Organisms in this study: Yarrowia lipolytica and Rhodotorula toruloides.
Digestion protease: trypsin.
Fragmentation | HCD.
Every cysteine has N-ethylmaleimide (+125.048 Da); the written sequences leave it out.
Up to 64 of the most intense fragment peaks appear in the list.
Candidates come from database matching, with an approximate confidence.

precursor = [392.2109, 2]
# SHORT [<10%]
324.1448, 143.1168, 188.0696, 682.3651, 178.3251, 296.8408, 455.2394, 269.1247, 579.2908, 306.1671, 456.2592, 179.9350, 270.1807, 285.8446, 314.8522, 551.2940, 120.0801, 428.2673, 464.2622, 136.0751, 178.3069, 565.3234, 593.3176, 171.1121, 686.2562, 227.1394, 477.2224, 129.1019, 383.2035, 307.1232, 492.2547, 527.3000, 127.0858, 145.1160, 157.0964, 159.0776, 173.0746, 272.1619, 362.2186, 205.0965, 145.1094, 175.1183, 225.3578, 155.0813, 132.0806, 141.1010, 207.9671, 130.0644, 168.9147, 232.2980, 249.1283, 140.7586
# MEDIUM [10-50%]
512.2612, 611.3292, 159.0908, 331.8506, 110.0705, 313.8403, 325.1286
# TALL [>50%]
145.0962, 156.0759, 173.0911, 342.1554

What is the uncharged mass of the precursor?
Mass (neutral) 782.407 Da, computed as (m/z − 1.00728) × 2.

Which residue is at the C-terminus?
The residue is histidine (H).

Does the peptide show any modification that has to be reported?
No reportable modification.

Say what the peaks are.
{"immonium H": 110.07, "int. VG-CO": 129.10, "int. AV-CO": 143.12, "a2": 145.10, "b2-H2O": 155.08, "y1": 156.08, "int. VG": 157.10, "immonium W": 159.09, "int. AV": 171.11, "b2": 173.09, "int. VGI": 270.18, "b3": 272.16, "y5²⁺": 306.17, "y2-H2O": 324.14, "y2": 342.16, "precursor-H2O²⁺": 383.20, "y3": 455.24, "int. VGIW": 456.26, "y4": 512.26, "y5": 611.33, "y6": 682.37}

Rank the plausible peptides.
TAVGIWH - confident, 99%

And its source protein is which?
60S ribosomal protein L37a (FGENESH: predicted gene_2.640, A0A061BBT3, Rhodotorula toruloides), residues 50 to 56.

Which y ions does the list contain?
y1, y2, y3, y4, y5 and y6.

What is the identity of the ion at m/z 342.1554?
The ion y2 accounts for m/z 342.1554: the last 2 residues (WH), charge 1+.